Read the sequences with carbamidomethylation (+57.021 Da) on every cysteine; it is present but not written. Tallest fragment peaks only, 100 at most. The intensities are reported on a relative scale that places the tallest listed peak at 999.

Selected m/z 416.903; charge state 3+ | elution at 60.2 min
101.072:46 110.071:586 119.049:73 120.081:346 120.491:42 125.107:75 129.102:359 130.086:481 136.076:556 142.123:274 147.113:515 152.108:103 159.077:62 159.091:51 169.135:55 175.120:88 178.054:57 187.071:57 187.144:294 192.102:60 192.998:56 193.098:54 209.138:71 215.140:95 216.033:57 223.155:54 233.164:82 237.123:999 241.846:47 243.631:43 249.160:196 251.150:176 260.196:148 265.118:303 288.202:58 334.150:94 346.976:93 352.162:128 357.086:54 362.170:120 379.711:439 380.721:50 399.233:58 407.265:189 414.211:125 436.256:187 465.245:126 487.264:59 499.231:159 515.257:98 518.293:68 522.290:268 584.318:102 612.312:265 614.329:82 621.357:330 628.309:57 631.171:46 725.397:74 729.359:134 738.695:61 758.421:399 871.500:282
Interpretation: LTYLHVDFLK [99%]
Modified residues: none; Elemental formula: C61H93N13O15; Monoisotopic mass: 1247.6914 Da; Cleavages seen: 8 of 9; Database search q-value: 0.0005; Precursor neutral mass: 1247.687 Da
Ion assignments:
110.071 immonium H
120.081 immonium F
129.102 y1-H2O
130.086 y1-NH3
136.076 immonium Y
147.113 y1
187.144 a2
215.140 b2
223.155 LH-CO internal
237.123 TY-CO internal
251.150 LH internal
260.196 y2
265.118 TY internal
352.162 HVD internal
362.170 VDF internal
379.711 y6++
407.265 y3
414.211 YLH internal
436.256 y7++
465.245 LHVD internal
499.231 HVDF internal
515.257 TYLH internal
522.290 y4
621.357 y5
758.421 y6
871.500 y7

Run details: Proteolysis: trypsin.